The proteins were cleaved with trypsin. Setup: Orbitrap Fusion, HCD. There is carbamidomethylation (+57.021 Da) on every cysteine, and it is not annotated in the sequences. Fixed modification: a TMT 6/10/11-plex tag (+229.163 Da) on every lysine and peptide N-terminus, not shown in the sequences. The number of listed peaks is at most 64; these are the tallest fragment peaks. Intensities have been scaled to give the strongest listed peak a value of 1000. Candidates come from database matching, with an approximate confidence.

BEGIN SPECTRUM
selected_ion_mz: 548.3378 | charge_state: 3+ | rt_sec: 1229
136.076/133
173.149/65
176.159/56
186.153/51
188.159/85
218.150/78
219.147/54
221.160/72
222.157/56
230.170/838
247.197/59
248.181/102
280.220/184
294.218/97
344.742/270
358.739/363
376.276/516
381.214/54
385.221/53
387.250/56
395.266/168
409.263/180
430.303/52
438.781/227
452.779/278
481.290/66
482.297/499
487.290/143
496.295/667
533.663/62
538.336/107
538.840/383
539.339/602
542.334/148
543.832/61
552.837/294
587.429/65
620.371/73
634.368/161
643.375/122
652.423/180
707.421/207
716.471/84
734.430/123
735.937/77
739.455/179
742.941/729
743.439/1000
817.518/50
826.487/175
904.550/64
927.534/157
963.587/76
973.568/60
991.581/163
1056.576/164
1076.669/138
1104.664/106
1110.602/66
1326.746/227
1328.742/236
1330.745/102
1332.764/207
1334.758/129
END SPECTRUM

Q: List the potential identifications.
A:
* KETSSLYK (confidence 99%)

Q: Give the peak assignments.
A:
376.276: y1
539.339: y2
652.423: y3
739.455: y4
826.487: y5
927.534: y6
1056.576: y7
587.429: b1
294.218: b1(2+)
716.471: b2
358.739: b2(2+)
817.518: b3
409.263: b3(2+)
904.550: b4
452.779: b4(2+)
991.581: b5
496.295: b5(2+)
1104.664: b6
552.837: b6(2+)
634.368: b7(2+)
973.568: b5-H2O
487.290: b5-H2O(2+)
543.832: b6-H2O(2+)
963.587: a5
1076.669: a6
542.334: precursor-H2O(3+)
136.076: imm. Y
230.170: whole tag